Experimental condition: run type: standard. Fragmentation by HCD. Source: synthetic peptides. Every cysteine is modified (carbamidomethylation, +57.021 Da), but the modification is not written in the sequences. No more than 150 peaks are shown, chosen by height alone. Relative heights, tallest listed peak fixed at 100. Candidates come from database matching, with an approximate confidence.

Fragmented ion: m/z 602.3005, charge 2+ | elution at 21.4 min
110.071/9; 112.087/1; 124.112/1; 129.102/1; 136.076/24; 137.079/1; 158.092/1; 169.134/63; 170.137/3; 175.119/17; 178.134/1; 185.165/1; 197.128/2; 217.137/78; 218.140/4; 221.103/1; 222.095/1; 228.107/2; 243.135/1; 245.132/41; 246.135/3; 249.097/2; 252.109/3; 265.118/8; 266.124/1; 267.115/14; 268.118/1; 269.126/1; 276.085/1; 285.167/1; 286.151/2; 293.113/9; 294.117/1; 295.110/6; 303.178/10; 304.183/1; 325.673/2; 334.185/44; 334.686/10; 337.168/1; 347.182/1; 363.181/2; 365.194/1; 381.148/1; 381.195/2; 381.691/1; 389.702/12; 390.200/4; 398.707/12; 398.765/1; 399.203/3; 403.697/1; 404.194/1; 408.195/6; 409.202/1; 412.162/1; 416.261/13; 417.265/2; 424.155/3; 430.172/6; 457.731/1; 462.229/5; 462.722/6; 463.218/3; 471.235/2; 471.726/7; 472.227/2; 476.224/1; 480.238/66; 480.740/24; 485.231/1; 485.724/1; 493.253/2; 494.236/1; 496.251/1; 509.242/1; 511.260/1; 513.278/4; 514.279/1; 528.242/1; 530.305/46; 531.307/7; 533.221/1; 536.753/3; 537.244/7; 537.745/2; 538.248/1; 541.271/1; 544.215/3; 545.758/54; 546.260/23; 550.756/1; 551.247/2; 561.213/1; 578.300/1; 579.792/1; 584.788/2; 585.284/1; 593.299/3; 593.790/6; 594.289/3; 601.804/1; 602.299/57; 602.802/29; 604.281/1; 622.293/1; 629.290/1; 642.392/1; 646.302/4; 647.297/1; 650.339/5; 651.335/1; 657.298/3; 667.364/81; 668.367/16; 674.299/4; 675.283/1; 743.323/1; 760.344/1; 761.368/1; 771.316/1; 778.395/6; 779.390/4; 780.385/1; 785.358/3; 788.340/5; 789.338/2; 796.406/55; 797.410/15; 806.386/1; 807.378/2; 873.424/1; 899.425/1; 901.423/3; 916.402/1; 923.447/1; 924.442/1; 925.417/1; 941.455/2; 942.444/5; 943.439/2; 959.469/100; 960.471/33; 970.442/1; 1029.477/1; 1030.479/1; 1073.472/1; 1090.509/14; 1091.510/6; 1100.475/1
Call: LMYEHNLQR
Estimated probability: 0.99
PTMs: none | Molecular formula: C52H82N16O15S | Calculated monoisotopic mass: 1202.5866 Da | Error: -0.1 ppm | Backbone bonds with an ion: 8 of 8 | Order taken from the database: none
Ion assignments: immonium H (110.07) | immonium R-17 (112.09) | immonium Y (136.08) | immonium Y iso1 (137.08) | y1-17 (158.09) | y1 (175.12) | a2 (217.14) | a2 iso1 (218.14) | b2 (245.13) | b2 iso1 (246.14) | internal HN (252.11) | internal YE-28 (265.12) | internal YE-28 iso1 (266.12) | internal MY-28 (267.12) | internal MY-28 iso1 (268.12) | y2-18 (285.17) | y2-17 (286.15) | internal YE (293.11) | internal YE iso1 (294.12) | internal MY (295.11) | y2 (303.18) | y2 iso1 (304.18) | y5-17^2+ (325.67) | y5^2+ (334.19) | y5^2+ iso1 (334.69) | internal HNL (365.19) | y6-18^2+ (389.70) | y6-18^2+ iso1 (390.20) | y6^2+ (398.71) | b3 (408.20) | b3 iso1 (409.20) | internal YEH-18 (412.16) | y3 (416.26) | y3 iso1 (417.27) | internal MYE (424.16) | internal YEH (430.17) | y7-18^2+ (471.24) | y7-17^2+ (471.73) | y7-17^2+ iso1 (472.23) | y7^2+ (480.24) | y7^2+ iso1 (480.74) | internal HNLQ (493.25) | internal EHNL (494.24) | y4-17 (513.28) | y4-17 iso1 (514.28) | y4 (530.31) | y4 iso1 (531.31) | y8-18^2+ (536.75) | internal YEHN (544.22) | y8^2+ (545.76) | y8^2+ iso1 (546.26) | internal MYEH (561.21) | parent-18^2+ (593.30) | parent-17^2+ (593.79) | parent-17^2+ iso1 (594.29) | parent^2+ (602.30) | parent^2+ iso1 (602.80) | a5 (646.30) | y5-17 (650.34) | y5 (667.36) | y5 iso1 (668.37) | b5 (674.30) | a6 (760.34) | b6-17 (771.32) | y6-18 (778.40) | b6 (788.34) | b6 iso1 (789.34) | y6 (796.41) | y6 iso1 (797.41) | a7 (873.42) | b7 (901.42) | y7-18 (941.46) | y7-17 (942.44) | y7 (959.47) | y7 iso1 (960.47) | b8 (1029.48) | b8 iso1 (1030.48) | y8 (1090.51) | y8 iso1 (1091.51)